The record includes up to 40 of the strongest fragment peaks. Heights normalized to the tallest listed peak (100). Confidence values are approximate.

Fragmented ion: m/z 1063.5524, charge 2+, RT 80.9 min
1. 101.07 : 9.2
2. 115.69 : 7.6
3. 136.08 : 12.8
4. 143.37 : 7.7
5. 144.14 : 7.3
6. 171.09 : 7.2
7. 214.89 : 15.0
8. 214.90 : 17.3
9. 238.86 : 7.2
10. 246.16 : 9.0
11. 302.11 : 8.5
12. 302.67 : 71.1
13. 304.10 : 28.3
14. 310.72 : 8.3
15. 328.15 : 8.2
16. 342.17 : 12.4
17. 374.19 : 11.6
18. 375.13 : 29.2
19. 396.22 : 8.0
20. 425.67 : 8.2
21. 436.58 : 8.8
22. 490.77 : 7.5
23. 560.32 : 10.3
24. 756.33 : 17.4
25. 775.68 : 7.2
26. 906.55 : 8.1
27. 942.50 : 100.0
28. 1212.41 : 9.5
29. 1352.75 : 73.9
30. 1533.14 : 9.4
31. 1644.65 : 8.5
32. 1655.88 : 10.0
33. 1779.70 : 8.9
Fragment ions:
ion	m/z
y5	560.32
y9	942.50
b3	304.10
b4	375.13
Matches:
  GMDAIATGAPISVPVGENTLGR: 0.60
  none of these: 0.40
Neutral mass: 2125.090 Da

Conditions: Sample conditions: organism: mouse gut metagenome; material: faeces. Protease used: trypsin. Measured on Q Exactive HF (HCD).